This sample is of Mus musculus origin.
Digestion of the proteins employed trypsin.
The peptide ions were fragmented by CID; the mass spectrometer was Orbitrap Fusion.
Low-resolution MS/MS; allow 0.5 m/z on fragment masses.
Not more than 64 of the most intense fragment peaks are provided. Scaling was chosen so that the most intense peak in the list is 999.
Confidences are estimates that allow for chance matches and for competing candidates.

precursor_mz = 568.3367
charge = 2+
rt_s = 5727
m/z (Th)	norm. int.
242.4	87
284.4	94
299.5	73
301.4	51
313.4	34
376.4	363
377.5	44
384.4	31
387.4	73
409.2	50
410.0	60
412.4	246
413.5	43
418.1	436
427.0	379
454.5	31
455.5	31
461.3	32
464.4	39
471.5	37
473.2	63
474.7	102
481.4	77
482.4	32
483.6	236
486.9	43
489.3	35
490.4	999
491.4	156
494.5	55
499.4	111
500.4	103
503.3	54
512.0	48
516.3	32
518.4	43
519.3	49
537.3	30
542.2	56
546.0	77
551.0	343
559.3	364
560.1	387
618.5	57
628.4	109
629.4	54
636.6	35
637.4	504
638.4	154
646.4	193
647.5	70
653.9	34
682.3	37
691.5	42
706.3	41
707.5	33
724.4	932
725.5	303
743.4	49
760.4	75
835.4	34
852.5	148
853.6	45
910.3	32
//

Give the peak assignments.
284.4,b3
376.4,y1
377.5,y1 isotope
412.4,b4
413.5,b4 isotope
427.0,y5 2+
481.4,b5-H2O
483.6,y6 2+
490.4,y2
491.4,y2 isotope
499.4,b5
559.3,precursor-H2O 2+
628.4,b6-H2O
637.4,y3
638.4,y3 isotope
646.4,b6
647.5,b6 isotope
724.4,y4
725.5,y4 isotope
743.4,b7-NH3
760.4,b7
852.5,y5
853.6,y5 isotope

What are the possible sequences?
LGIQSFNK[+229.1629] (prob. 0.99)

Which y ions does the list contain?
y1, y2, y3, y4, y5 and y6.

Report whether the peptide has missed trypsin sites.
Missed cleavages: none.

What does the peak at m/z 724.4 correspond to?
The ion at m/z 724.4 is y4, corresponding to the last 4 residues (SFNK), charge 1+.